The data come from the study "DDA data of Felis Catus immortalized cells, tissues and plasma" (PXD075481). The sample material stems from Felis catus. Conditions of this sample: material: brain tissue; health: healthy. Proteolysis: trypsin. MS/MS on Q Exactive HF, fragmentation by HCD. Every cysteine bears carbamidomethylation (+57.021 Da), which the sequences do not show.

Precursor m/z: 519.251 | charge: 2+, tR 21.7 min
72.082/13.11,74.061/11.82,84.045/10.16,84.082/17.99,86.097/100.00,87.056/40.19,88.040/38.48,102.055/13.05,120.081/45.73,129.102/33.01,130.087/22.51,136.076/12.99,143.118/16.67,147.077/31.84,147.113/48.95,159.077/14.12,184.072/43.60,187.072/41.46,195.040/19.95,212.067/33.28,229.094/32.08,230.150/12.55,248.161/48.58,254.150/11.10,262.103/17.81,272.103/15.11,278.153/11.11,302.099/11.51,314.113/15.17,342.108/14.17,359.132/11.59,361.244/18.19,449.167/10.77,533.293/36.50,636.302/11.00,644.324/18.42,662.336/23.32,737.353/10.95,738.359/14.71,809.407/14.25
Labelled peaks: immonium T at 74.061, immonium E-H2O at 84.045, immonium K-NH3 at 84.082, immonium L/I at 86.097, a(1) at 87.056, immonium D at 88.040, immonium E at 102.055, immonium F at 120.081, y(1)-H2O at 129.102, y(1)-NH3 at 130.087, y(1) at 147.113, internal-EG-CO at 159.077, internal-EG at 187.072, b(2)-NH3 at 212.067, b(2) at 229.094, y(2)-H2O at 230.150, y(2) at 248.161, internal-EGD at 302.099, b(3)-NH3 at 359.132, y(3) at 361.244, internal-FEGD at 449.167, y(5) at 533.293, y(6)-H2O at 644.324, y(6) at 662.336, y(7) at 809.407
Top candidate: NNFEGDITK
Certainty: confident
Formula: C44H68N12O17; Share of listed intensity explained: 73%; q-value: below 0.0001; Species: Felis catus; Stretches of unproven order: G5-D6